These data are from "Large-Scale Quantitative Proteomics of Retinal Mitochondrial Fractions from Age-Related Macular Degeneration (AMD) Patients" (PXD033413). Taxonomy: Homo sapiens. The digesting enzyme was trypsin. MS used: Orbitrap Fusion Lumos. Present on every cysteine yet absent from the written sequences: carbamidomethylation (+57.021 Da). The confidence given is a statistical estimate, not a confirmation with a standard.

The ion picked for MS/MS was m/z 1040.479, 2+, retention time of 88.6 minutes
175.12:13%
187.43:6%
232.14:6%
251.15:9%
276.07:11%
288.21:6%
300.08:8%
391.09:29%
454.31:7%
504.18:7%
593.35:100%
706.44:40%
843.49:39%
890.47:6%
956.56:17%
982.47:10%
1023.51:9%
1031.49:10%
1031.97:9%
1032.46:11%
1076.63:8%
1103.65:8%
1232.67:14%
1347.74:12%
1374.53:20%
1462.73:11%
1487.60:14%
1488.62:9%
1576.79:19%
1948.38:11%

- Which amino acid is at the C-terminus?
  R = arginine.

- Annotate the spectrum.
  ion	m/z
y1	175.12
y2	288.21
y5	593.35
y6	706.44
y7	843.49
y8	956.56
y9	1103.65
y10	1232.67
y11	1347.74
y12	1462.73
y13	1576.79
b2	276.07
b3	391.09
b4	504.18
b11	1374.53
b12	1487.60
p-H2O 2+	1031.49
p-NH3 2+	1031.97
LH internal	251.15

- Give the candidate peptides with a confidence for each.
  DCDINDDEFLHLPAHLR (confidence 0.99)

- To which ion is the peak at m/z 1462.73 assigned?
  The annotation at m/z 1462.73 is y12, which stands for the last 12 residues (DDEFLHLPAHLR), charge 1+.

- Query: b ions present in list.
  b2, b3, b4, b11 and b12.

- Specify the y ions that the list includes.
  y1, y2, y5, y6, y7, y8, y9, y10, y11, y12 and y13.